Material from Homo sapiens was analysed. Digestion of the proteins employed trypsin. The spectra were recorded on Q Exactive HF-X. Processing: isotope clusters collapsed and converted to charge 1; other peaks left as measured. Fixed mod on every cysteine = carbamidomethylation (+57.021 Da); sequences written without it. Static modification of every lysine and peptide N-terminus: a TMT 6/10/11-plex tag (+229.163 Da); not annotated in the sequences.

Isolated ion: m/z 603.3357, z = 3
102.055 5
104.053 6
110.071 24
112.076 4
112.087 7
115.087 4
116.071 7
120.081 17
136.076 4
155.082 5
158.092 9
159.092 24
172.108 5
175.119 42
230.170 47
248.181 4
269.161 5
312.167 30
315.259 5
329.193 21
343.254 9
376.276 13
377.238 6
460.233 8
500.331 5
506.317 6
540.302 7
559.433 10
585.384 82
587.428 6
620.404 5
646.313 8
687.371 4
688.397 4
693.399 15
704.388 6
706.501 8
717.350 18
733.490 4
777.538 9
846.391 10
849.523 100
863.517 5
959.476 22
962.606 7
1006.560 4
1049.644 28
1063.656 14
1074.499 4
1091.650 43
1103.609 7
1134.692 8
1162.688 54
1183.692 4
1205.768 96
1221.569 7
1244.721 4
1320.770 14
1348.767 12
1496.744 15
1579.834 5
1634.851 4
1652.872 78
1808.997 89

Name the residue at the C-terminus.
Arginine (R)

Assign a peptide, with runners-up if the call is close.
1. KFDIEAWMPGR | 99%

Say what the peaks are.
y1 at 175.119 | y3 at 329.193 | y4 at 460.233 | y5 at 646.313 | y6 at 717.350 | y7 at 846.391 | y8 at 959.476 | y9 at 1074.499 | y10 at 1221.569 | b1 at 587.428 | b3 at 849.523 | b4 at 962.606 | b5 at 1091.650 | b6 at 1162.688 | b7 at 1348.767 | y1-17 at 158.092 | y3-17 at 312.167 | a1 at 559.433 | a2 at 706.501 | a5 at 1063.656 | a6 at 1134.692 | a7 at 1320.770 | int(PG) at 155.082 | immonium E at 102.055 | immonium M at 104.053 | immonium R-17 at 112.087 | immonium F at 120.081 | immonium W at 159.092 | intact tag at 230.170

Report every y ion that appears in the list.
y1, y3, y4, y5, y6, y7, y8, y9 and y10.

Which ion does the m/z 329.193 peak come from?
The ion y3 accounts for m/z 329.193: the last 3 residues (PGR), charge 1+.